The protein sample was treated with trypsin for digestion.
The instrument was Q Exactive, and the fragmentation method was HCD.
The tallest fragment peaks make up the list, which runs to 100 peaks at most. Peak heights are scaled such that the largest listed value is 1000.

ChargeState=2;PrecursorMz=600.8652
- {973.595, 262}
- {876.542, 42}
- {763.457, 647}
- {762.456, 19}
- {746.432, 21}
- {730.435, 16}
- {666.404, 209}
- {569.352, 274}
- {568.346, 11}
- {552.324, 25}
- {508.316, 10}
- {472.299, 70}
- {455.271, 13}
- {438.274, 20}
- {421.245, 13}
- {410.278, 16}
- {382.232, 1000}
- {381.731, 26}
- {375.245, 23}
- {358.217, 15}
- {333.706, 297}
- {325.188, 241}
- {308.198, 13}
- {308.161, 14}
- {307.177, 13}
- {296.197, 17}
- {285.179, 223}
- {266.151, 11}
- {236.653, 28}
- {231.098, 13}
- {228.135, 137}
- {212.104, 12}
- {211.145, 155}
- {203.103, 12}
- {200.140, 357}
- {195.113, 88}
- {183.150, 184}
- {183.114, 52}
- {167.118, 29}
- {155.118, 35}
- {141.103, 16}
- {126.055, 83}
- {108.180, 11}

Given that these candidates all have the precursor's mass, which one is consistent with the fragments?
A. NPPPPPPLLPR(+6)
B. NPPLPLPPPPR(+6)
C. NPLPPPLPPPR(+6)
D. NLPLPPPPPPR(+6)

Choice D (NLPLPPPPPPR(+6)). Matched b and y fragment ions: 1 for A, 5 for B, 5 for C and 13 for D.

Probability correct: 0.99
Identified fragments: internal PP-CO (167.12) | internal LP-CO (183.15) | internal PP (195.11) | a2 (200.14) | internal LP (211.15) | b2 (228.14) | y5 2+ (285.18) | b3-H2O (307.18) | b3-NH3 (308.16) | internal PLP (308.20) | b3 (325.19) | y6 2+ (333.71) | y3-NH3 (358.22) | y3 (375.25) | y7 2+ (382.23) | a4 (410.28) | b4-NH3 (421.25) | b4 (438.27) | y4-NH3 (455.27) | y4 (472.30) | y5-NH3 (552.32) | y5 (569.35) | y6 (666.40) | y7-NH3 (746.43) | y7 (763.46) | y8 (876.54) | y9 (973.60)